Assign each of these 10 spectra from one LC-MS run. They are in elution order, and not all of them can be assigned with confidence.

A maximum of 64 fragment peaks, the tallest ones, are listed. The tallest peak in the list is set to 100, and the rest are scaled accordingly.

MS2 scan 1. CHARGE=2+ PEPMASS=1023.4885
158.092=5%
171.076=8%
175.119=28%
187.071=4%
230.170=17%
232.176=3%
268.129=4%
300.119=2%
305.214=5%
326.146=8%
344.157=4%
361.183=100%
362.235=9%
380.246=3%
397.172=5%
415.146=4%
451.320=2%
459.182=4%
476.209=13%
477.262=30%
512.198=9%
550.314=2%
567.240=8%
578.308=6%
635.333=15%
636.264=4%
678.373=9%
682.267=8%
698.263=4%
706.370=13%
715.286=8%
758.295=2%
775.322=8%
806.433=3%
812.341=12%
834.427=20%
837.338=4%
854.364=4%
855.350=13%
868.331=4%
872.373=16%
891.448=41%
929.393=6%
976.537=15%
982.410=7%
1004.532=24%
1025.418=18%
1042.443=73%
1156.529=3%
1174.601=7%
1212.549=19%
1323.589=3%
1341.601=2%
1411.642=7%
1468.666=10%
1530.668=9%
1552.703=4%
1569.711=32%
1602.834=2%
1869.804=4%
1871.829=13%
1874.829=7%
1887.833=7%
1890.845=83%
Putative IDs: {"[+304.2071]-GDTGAQGLP[+15.9949]GPP[+15.9949]GEDGER": "more likely than not"}
Precursor neutral mass: 2044.962 Da
Peak annotations:
175.119 → y1
361.183 → y3
476.209 → y4
775.322 → y7
872.373 → y8
929.393 → y9
1042.443 → y10
1212.549 → y12
1411.642 → y14
1468.666 → y15
1569.711 → y16
362.235 → b1
477.262 → b2
578.308 → b3
635.333 → b4
706.370 → b5
834.427 → b6
891.448 → b7
1004.532 → b8
1174.601 → b10
158.092 → y1-NH3
344.157 → y3-NH3
459.182 → y4-NH3
758.295 → y7-NH3
854.364 → y8-H2O
855.350 → y8-NH3
1025.418 → y10-NH3
1323.589 → y13-NH3
550.314 → a3
678.373 → a5
806.433 → a6
976.537 → a8
171.076 → internal-P[+15.9949]G
187.071 → internal-GE
268.129 → internal-P[+15.9949]GP
300.119 → internal-P[+15.9949]GE
397.172 → internal-PP[+15.9949]GE
415.146 → internal-P[+15.9949]GED
512.198 → internal-PP[+15.9949]GED
567.240 → internal-P[+15.9949]GPP[+15.9949]GE
305.214 → cleaved tag

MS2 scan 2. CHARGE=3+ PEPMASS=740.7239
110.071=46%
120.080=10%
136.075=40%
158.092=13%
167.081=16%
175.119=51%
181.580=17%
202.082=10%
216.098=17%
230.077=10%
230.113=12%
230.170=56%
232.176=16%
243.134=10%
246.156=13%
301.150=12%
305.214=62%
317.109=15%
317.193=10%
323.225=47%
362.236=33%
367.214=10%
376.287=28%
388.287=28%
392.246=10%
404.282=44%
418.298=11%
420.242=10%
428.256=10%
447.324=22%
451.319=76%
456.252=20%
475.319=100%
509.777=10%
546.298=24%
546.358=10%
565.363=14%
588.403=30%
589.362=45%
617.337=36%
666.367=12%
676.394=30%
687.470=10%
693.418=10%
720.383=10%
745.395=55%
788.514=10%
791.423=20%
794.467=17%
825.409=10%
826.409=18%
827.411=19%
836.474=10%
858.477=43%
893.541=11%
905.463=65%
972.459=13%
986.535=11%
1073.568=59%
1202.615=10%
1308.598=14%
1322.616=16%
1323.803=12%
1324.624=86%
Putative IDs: {"[+304.2071]-GINSN[+0.9840]NLESQLQATQAAR": "highly likely", "[+304.2071]-GINSNN[+0.9840]LESQLQATQAAR": "less likely"}
The fragments leave the site open.
Elemental formula: C85[13C]7H155N27[15N]2O34
Precursor neutral mass: 2219.150 Da
Peak annotations, assuming the first:
175.119 → y1
246.156 → y2
317.193 → y3
546.298 → y5
617.337 → y6
745.395 → y7
858.477 → y8
986.535 → y9
1073.568 → y10
1202.615 → y11
362.236 → b1
475.319 → b2
589.362 → b3
676.394 → b4
791.423 → b5
905.463 → b6
158.092 → y1-NH3
447.324 → a2
301.150 → internal-QAT
317.109 → internal-NSN[+0.9840]
305.214 → cleaved tag

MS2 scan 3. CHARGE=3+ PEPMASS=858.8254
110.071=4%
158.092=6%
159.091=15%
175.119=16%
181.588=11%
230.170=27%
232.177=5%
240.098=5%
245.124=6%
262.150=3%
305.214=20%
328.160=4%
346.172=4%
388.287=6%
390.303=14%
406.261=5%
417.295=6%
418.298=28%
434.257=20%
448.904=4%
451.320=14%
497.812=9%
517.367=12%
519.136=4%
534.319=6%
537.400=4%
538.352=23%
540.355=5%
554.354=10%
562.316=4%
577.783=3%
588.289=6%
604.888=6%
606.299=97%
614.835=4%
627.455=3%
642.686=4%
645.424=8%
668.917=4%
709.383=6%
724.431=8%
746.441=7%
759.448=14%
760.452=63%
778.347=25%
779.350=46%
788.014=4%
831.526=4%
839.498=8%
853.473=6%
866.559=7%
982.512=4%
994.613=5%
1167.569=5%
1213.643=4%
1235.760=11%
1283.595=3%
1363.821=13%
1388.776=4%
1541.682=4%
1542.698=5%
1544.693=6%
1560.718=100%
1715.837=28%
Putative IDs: {"[+304.2071]-K[+304.2071]EQLQQQVEEWSK[+304.2071] isolated at M+2": "almost certain"}
Elemental formula: C96[13C]21H189N23[15N]6O34
Precursor neutral mass: 2573.454 Da (M+2 peak)
Peak annotations:
451.320 → y1
538.352 → y2
724.431 → y3
853.473 → y4
982.512 → y5
866.559 → b2
994.613 → b3
497.812 → b3²⁺
554.354 → b4²⁺
1235.760 → b5
1363.821 → b6
746.441 → b7²⁺
159.091 → imm. W
305.214 → cleaved tag

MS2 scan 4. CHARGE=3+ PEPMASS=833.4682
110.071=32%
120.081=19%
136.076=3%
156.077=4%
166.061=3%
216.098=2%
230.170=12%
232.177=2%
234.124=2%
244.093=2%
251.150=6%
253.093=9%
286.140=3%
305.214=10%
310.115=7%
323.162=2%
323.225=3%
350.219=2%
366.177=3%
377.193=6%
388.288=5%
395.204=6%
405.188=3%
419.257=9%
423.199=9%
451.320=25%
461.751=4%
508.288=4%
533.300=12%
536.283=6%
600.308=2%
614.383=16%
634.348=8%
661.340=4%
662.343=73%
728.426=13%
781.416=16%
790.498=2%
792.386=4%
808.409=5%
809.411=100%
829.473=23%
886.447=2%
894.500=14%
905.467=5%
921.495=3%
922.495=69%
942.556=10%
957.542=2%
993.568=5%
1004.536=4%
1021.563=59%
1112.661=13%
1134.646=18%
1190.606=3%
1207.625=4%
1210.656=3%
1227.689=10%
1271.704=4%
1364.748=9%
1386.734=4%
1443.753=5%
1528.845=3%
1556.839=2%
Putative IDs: {"[+304.2071]-NNEFIVIHN[+0.9840]GIITNYK[+304.2071]": "almost certain"}
Elemental formula: C102[13C]14H182N24[15N]4O32
Precursor neutral mass: 2497.383 Da
Peak annotations:
451.320 → y1
614.383 → y2
728.426 → y3
829.473 → y4
942.556 → y5
1112.661 → y7
1227.689 → y8
1364.748 → y9
419.257 → b1
533.300 → b2
662.343 → b3
809.411 → b4
922.495 → b5
1021.563 → b6
1134.646 → b7
1271.704 → b8
1386.734 → b9
1443.753 → b10
1556.839 → b11
1210.656 → y8-NH3
792.386 → b4-NH3
905.467 → b5-NH3
1004.536 → b6-NH3
634.348 → a3
781.416 → a4
894.500 → a5
993.568 → a6
1528.845 → a11
216.098 → internal-TN
244.093 → internal-NE
251.150 → internal-IH
253.093 → internal-HN[+0.9840]
286.140 → internal-N[+0.9840]GI
310.115 → internal-HN[+0.9840]G
350.219 → internal-VIH
366.177 → internal-IHN[+0.9840]
423.199 → internal-IHN[+0.9840]G
110.071 → imm. H
120.081 → imm. F
136.076 → imm. Y
305.214 → cleaved tag

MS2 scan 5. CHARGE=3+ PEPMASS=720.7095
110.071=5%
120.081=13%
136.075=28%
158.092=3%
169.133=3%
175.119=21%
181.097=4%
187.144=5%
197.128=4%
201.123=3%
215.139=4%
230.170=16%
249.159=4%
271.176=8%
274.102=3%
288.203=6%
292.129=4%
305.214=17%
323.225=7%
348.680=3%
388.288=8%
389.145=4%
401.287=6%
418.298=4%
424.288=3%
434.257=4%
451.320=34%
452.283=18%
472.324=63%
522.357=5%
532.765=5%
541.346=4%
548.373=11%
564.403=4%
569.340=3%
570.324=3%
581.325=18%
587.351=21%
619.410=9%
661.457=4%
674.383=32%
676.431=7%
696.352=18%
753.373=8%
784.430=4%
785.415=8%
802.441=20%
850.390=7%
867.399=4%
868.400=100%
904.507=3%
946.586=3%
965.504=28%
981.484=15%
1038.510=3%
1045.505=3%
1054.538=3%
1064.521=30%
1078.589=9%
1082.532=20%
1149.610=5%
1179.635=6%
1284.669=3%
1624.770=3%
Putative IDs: {"[+304.2071]-FEDGDLTLYQSN[+0.9840]AILR": "almost certain"}
Elemental formula: C90[13C]7H151N21[15N]2O32
Precursor neutral mass: 2159.107 Da
Peak annotations:
175.119 → y1
288.203 → y2
401.287 → y3
472.324 → y4
587.351 → y5
674.383 → y6
802.441 → y7
965.504 → y8
1078.589 → y9
1179.635 → y10
452.283 → b1
581.325 → b2
696.352 → b3
753.373 → b4
868.400 → b5
981.484 → b6
1082.532 → b7
158.092 → y1-NH3
271.176 → y2-NH3
570.324 → y5-NH3
784.430 → y7-H2O
785.415 → y7-NH3
850.390 → b5-H2O
1064.521 → b7-H2O
424.288 → a1
1054.538 → a7
187.144 → internal-LT-CO
197.128 → internal-LT-H2O
215.139 → internal-LT
274.102 → internal-SN[+0.9840]A
292.129 → internal-YQ
120.081 → imm. F
136.075 → imm. Y
305.214 → cleaved tag

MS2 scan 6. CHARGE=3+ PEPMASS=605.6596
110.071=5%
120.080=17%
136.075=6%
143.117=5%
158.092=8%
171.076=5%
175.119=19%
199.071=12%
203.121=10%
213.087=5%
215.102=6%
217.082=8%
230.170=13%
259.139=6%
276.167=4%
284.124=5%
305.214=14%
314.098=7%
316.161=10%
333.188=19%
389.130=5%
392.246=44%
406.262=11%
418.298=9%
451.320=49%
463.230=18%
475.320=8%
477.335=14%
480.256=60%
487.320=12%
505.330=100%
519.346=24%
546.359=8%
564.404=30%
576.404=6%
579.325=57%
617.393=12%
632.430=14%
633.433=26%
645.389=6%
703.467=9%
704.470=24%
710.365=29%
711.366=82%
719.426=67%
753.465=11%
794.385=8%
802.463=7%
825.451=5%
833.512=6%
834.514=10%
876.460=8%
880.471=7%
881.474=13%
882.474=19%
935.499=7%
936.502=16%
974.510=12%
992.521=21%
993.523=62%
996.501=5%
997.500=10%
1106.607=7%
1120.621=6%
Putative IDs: {"[+304.2071]-SIVDTN[+0.9840]GIMVFGTR": "highly likely"}
Elemental formula: C73[13C]7H132N18[15N]2O25S
Precursor neutral mass: 1813.957 Da
Peak annotations:
175.119 → y1
276.167 → y2
333.188 → y3
480.256 → y4
579.325 → y5
710.365 → y6
880.471 → y8
392.246 → b1
505.330 → b2
719.426 → b4
935.499 → b6
992.521 → b7
158.092 → y1-NH3
259.139 → y2-NH3
316.161 → y3-NH3
463.230 → y4-NH3
487.320 → b2-H2O
802.463 → b5-H2O
974.510 → b7-H2O
477.335 → a2
576.404 → a3
199.071 → internal-DT-H2O
215.102 → internal-VD
217.082 → internal-DT
389.130 → internal-DTN[+0.9840]G
120.080 → imm. F
305.214 → cleaved tag

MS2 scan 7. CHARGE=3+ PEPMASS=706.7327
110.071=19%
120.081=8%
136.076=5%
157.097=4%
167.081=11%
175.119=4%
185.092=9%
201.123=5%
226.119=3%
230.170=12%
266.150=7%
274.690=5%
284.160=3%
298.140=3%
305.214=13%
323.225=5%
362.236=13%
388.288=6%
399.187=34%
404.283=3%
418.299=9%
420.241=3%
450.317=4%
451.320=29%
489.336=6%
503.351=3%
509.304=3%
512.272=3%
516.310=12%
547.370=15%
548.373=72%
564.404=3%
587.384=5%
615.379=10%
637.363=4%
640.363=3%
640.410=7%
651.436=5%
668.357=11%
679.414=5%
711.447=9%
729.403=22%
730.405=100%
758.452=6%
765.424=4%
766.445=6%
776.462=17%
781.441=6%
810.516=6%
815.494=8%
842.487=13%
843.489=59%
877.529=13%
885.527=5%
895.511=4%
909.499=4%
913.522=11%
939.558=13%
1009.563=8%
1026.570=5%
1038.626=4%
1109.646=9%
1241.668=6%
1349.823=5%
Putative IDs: no peptide assigned
Precursor neutral mass: 2117.176 Da

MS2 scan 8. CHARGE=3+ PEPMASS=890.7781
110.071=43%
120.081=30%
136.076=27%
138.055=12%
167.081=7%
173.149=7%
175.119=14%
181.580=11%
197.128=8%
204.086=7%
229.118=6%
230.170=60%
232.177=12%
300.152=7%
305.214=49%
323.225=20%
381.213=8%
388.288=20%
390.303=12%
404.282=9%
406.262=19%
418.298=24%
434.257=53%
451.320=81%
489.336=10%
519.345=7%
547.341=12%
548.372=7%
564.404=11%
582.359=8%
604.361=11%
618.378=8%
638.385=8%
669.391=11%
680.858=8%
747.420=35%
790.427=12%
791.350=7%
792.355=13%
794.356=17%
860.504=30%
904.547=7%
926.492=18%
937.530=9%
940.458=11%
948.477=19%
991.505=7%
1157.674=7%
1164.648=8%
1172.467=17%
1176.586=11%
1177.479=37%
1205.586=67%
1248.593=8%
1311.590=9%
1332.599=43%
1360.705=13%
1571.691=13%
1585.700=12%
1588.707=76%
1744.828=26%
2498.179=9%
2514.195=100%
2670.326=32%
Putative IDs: {"[+304.2071]-ELGGESNFGDALLDAGESMK[+304.2071] with a sodium ion in place of a proton (+21.982 Da); the site is not settled": "highly likely"}
Precursor neutral mass: 2669.312 Da
Peak annotations:
451.320 → y1
582.359 → y2
669.391 → y3
926.492 → y6
1176.586 → y8
1360.705 → y10
680.858 → y10²⁺
434.257 → b1
547.341 → b2
604.361 → b3
790.427 → b5
991.505 → b7
1744.828 → b14
406.262 → a1
519.345 → a2
2670.326 → p
120.081 → imm. F
305.214 → cleaved tag

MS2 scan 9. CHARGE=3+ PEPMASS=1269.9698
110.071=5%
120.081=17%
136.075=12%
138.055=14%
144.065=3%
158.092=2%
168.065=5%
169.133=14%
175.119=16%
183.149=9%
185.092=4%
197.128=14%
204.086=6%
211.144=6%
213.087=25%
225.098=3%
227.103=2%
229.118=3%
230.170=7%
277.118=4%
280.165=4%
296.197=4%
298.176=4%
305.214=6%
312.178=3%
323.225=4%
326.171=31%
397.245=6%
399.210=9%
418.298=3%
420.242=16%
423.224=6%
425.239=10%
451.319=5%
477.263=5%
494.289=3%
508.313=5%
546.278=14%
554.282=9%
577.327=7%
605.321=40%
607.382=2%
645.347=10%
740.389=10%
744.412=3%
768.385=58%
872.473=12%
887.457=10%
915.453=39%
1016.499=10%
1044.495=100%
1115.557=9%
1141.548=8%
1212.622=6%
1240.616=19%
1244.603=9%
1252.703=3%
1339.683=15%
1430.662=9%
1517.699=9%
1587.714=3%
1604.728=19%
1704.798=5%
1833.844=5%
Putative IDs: {"[+304.2071]-DGQYFEPVVPLPDLVEVSSGEENEQVVFSHR isolated at M+2": "almost certain"}
Elemental formula: C164[13C]7H258N40[15N]2O56
Precursor neutral mass: 3806.888 Da (M+2 peak)
Peak annotations:
175.119 → y1
312.178 → y2
399.210 → y3
546.278 → y4
645.347 → y5
744.412 → y6
872.473 → y7
1115.557 → y9
1244.603 → y10
1430.662 → y12
1517.699 → y13
1604.728 → y14
420.242 → b1
477.263 → b2
605.321 → b3
768.385 → b4
915.453 → b5
1044.495 → b6
1141.548 → b7
1240.616 → b8
1339.683 → b9
158.092 → y1-NH3
1587.714 → y14-NH3
577.327 → a3
740.389 → a4
887.457 → a5
1016.499 → a6
1212.622 → a8
169.133 → internal-PV-CO
183.149 → internal-PL-CO
185.092 → internal-PD-CO
197.128 → internal-PV
211.144 → internal-PL
213.087 → internal-PD
225.098 → internal-SH
227.103 → internal-EP
229.118 → internal-DL
277.118 → internal-FE
296.197 → internal-PVV
326.171 → internal-EPV
423.224 → internal-PLPD
425.239 → internal-EPVV
554.282 → internal-PDLVE
110.071 → imm. H
120.081 → imm. F
136.075 → imm. Y
305.214 → cleaved tag

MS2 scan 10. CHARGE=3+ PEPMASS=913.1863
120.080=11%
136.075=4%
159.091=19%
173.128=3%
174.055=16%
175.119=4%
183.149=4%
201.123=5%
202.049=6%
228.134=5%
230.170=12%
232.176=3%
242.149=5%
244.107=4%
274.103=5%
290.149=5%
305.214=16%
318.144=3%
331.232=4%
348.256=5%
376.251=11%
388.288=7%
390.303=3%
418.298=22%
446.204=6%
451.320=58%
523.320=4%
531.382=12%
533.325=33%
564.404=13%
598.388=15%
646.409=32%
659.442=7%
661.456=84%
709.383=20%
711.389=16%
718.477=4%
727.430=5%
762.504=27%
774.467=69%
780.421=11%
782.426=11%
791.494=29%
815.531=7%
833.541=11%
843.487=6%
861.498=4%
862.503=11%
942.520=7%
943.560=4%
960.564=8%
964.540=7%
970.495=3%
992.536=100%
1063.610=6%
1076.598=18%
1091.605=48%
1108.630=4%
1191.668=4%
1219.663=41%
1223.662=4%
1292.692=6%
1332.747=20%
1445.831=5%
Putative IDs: {"[+304.2071]-LDLQW[+31.9898]VQILSEGWATPLK[+304.2071]": "highly likely"}
Elemental formula: C115[13C]14H203N25[15N]4O35
Precursor neutral mass: 2736.537 Da
Peak annotations:
451.320 → y1
564.404 → y2
661.456 → y3
331.232 → y3²⁺
762.504 → y4
833.541 → y5
418.298 → b1
533.325 → b2
646.409 → b3
774.467 → b4
992.536 → b5
1091.605 → b6
1219.663 → b7
1332.747 → b8
1445.831 → b9
815.531 → y5-H2O
390.303 → a1
964.540 → a5
1063.610 → a6
1191.668 → a7
173.128 → internal-LS-CO
201.123 → internal-LS
228.134 → internal-VQ
242.149 → internal-LQ
244.107 → internal-GW
274.103 → internal-SEG
290.149 → internal-W[+31.9898]V-CO
318.144 → internal-W[+31.9898]V
446.204 → internal-QW[+31.9898]V
159.091 → imm. W
305.214 → cleaved tag

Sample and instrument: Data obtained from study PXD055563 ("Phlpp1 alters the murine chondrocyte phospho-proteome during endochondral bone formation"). The sample under study is from Mus musculus. Sample conditions: material: chondrocytes; extract: total protein (unenriched); fraction: 07. enzyme=trypsin. MS used: Orbitrap Fusion Lumos.